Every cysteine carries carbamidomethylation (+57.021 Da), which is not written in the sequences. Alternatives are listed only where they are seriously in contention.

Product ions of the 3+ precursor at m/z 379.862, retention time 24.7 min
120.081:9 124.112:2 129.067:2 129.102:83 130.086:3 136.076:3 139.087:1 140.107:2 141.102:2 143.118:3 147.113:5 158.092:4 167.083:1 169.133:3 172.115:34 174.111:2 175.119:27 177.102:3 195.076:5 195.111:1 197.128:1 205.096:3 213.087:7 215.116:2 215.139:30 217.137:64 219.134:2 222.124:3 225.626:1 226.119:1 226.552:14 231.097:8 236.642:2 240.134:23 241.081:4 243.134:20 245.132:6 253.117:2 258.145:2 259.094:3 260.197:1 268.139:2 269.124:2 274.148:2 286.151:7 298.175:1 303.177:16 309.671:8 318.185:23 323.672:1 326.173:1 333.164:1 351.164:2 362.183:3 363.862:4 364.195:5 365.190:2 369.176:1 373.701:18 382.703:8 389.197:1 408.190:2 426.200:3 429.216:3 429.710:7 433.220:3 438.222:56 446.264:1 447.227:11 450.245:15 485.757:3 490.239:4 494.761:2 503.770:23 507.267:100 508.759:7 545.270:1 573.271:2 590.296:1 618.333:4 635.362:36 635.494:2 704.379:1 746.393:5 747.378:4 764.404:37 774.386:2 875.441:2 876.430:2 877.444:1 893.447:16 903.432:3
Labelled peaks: 175.119 is y1 +R | 303.177 is y2 +Q | 450.245 is y3 +F | 225.626 is y3(2+) | 507.267 is y4 +G | 635.362 is y5 +K | 318.185 is y5(2+) | 764.404 is y6 +E | 382.703 is y6(2+) | 893.447 is y7 +E | 447.227 is y7(2+) | 503.770 is y8(2+) +L | 245.132 is b2 +ML | 158.092 is y1-17 | 286.151 is y2-17 | 433.220 is y3-17 | 490.239 is y4-17 | 618.333 is y5-17 | 309.671 is y5-17(2+) | 746.393 is y6-18 | 747.378 is y6-17 | 373.701 is y6-18(2+) | 875.441 is y7-18 | 438.222 is y7-18(2+) | 494.761 is y8-18(2+) | 217.137 is a2 | 177.102 is int. GF-28 | 205.096 is int. GF | 215.139 is int. LE-28 | 231.097 is int. EE-28 | 240.134 is int. EK-18 | 241.081 is int. EE-18 | 243.134 is int. LE | 258.145 is int. EK | 259.094 is int. EE | 120.081 is Imm-F
Plausible peptides:
1) MLEEKGFQR	0.99
PTMs: none
Molecular formula: C49H80N14O15S
Backbone bonds with an ion: 8 of 8
From protein: Probable glycine dehydrogenase (decarboxylating) subunit 1 (gcvPA, H9UCE7)
Residues: 367-375
Protein's organism: Fervidobacterium pennivorans
Measured neutral mass: 1136.564 Da

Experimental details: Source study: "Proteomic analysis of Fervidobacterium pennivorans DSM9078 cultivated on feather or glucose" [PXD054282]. The material is from Fervidobacterium pennivorans DSM 9078. The sample: strain: DSM 9078; genome: CP003260. Digestion protease: trypsin. Spectra from Orbitrap Exploris 480.